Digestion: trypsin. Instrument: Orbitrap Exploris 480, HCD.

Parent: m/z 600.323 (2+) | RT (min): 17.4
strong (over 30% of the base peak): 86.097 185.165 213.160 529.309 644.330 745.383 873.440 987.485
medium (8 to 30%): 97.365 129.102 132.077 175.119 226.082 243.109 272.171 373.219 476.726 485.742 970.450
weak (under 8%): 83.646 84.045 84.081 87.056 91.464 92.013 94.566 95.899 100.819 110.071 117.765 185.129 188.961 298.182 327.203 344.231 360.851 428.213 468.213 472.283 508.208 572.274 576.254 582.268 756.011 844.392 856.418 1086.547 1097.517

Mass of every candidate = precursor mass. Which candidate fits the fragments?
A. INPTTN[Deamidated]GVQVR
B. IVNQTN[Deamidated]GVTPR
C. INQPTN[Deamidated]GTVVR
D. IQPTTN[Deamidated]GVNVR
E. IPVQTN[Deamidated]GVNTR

IVNQTN[Deamidated]GVTPR, option B. Ion matches (b and y): 2 for A, 12 for B, 2 for C, 2 for D and 2 for E.

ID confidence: 0.99
Peak assignments: a2 185.165, Imm-L/I 86.097, y9 987.485, y7 745.383, b2 213.160, y5 529.309, y6 644.330, y8 873.440, y2 272.171, y3 373.219, int NQ 243.109, y1 175.119, y9-NH3 970.450, y10 1086.547, b3 327.203, y8-NH3 856.418, Imm-N 87.056, y4 472.283, Imm-Q-NH3 84.045